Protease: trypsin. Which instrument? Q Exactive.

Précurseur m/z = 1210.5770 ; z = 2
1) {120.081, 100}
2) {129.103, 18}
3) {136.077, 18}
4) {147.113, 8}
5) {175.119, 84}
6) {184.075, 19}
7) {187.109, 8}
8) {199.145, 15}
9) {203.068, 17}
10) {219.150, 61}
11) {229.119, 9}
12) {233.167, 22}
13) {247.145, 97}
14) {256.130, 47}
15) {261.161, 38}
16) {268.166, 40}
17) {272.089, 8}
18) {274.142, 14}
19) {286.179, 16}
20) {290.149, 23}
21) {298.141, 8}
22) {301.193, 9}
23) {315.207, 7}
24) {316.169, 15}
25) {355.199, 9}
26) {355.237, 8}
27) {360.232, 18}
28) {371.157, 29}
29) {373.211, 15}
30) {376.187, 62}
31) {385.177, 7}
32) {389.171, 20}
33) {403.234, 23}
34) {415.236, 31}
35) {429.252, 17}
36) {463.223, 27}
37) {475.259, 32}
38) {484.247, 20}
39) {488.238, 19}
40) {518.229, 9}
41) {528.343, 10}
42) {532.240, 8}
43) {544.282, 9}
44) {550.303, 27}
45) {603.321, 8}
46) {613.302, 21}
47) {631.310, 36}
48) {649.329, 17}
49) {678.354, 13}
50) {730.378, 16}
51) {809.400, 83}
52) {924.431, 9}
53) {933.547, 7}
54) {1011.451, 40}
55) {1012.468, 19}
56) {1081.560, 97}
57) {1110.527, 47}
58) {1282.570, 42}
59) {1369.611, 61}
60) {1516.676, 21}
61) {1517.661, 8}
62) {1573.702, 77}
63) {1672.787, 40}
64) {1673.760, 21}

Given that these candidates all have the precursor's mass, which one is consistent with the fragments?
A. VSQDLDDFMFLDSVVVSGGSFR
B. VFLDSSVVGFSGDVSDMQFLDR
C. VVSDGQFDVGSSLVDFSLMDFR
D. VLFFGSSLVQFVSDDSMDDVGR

B fits best. Matched b and y ions stand at 2 for A, 18 for B, 3 for C and 2 for D.

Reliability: 0.99
Annotated peaks:
ion	m/z
y1+	175.119
y2+	290.149
y3+	403.234
y4+	550.303
y5+	678.354
y6+	809.400
y7+	924.431
y8+	1011.451
y9+	1110.527
y11+	1282.570
y12+	1369.611
y13+	1516.676
y14+	1573.702
y15+	1672.787
b2+	247.145
b3+	360.232
b4+	475.259
b6+	649.329
b5-H2O+	544.282
b6-H2O+	631.310
b7-H2O+	730.378
a2+	219.150
internal SV	187.109
internal VV	199.145
internal DS	203.068
internal LD	229.119
internal FL-CO	233.167
internal SSV-H2O	256.130
internal FL	261.161
internal SVV-H2O	268.166
internal SSV	274.142
internal SVV	286.179
internal SSVV	373.211
internal FLD	376.187
internal DSSV	389.171
internal FLDS	463.223
F immonium	120.081